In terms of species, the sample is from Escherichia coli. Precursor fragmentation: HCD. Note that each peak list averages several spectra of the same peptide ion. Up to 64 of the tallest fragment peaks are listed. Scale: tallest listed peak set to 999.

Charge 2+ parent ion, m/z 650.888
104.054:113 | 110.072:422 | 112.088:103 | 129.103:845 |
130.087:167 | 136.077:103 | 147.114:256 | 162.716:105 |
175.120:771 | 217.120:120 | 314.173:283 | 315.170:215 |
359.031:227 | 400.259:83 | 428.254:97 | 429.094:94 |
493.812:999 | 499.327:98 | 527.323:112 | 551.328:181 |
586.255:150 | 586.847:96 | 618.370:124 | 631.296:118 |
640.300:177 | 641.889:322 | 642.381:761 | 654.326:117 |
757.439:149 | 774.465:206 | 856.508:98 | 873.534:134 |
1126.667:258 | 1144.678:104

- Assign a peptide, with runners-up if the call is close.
  * KADIVGVSSLRR [0.99]

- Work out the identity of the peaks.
  y9(2+) (493.812) | y1 (175.120) | precursor-NH3(2+) (642.381) | precursor-H2O(2+) (641.889) | b11 (1126.667) | b3 (315.170) | y7 (774.465) | y10(2+) (551.328) | y7-NH3 (757.439) | y8 (873.534) | y5 (618.370) | b5 (527.323) | imm. R-NH3 (112.088) | y8-NH3 (856.508) | a5 (499.327) | b4 (428.254) | y11(2+) (586.847) | a4 (400.259)

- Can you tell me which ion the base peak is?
  The annotation at m/z 493.812 is y9(2+), which stands for the last 9 residues (IVGVSSLRR), charge 2+.

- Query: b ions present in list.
  b3, b4, b5 and b11.

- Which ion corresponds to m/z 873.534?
  The peak at m/z 873.534 is assigned to y8, which represents the last 8 residues (VGVSSLRR), charge 1+.

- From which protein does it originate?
  Trk system potassium uptake protein TrkA (trkA, P0AGI8), residues 364 to 375.